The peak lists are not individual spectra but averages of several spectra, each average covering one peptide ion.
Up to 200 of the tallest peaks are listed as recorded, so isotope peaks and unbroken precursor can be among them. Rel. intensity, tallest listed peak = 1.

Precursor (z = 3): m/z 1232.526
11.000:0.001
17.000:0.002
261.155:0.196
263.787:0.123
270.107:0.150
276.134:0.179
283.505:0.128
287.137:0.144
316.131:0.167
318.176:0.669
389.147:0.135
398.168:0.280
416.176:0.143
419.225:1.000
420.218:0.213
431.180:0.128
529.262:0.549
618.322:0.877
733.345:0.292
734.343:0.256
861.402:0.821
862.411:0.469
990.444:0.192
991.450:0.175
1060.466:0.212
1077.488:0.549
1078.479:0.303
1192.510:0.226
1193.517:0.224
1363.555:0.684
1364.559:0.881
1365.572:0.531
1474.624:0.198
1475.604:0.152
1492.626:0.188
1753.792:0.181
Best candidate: GETQINSDLTGYGQWEYNFQGN[Deamidated]N[Deamidated]SEGADAQTGNK
Match probability: 75%
Competing matches: GETQIN[Deamidated]SDLTGYGQWEYNFQGNN[Deamidated]SEGADAQTGNK (5%); GETQINSDLTGYGQWEYN[Deamidated]FQGNN[Deamidated]SEGADAQTGNK (5%)
These differ only in where the modification sits.
From protein: Outer membrane porin F (ompF, P02931); Residues: 69-102; Protein's organism: Escherichia coli
Assigned peaks (best match): 261.155 (y2); 270.107 (b3-H2O); 276.134 (FQ internal); 287.137 (QTG internal); 316.131 (WE internal); 318.176 (y3); 398.168 (b4-H2O); 416.176 (b4); 419.225 (y4); 529.262 (b5); 618.322 (y6); 733.345 (y7); 734.343 (y7 M+1); 861.402 (y9); 862.411 (y9 M+1); 990.444 (y10); 991.450 (y10 M+1); 1060.466 (y11-NH3); 1077.488 (y11); 1078.479 (y11 M+1); 1192.510 (y12); 1193.517 (y12 M+1); 1364.559 (y14); 1365.572 (y14 M+1); 1474.624 (y15-H2O); 1475.604 (y15-NH3); 1492.626 (y15)

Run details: Sample species: Escherichia coli. Ion dissociation was performed by HCD.